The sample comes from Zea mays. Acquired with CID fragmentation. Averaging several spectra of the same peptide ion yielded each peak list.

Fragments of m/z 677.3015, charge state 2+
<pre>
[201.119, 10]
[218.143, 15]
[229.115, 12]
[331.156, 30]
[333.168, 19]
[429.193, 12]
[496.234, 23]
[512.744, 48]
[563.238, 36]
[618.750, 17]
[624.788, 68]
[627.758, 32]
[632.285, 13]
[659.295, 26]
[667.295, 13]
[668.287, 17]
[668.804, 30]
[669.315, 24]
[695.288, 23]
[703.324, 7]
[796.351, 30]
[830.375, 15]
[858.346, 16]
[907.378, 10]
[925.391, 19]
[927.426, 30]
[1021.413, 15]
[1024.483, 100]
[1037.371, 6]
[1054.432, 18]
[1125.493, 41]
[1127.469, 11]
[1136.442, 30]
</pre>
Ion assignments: 201.119 is a2; 229.115 is b2; 333.168 is y3; 429.193 is b4; 496.234 is y4; 563.238 is y9++; 618.750 is y10-H2O++; 627.758 is y10++; 659.295 is y5; 667.295 is a6; 668.287 is parent-H2O++; 695.288 is b6; 796.351 is y6; 858.346 is b7; 907.378 is y7-H2O; 925.391 is y7; 1021.413 is b8; 1054.432 is y8; 1136.442 is b9
Proposed peptide: VEAEEHYYN[+0.9840]AK, probability 99%
Modified residues: deamidation on N9
Chemical formula: C60H84N14O22
Calculated monoisotopic mass: 1352.5885 Da
Order taken from the database: A10-K11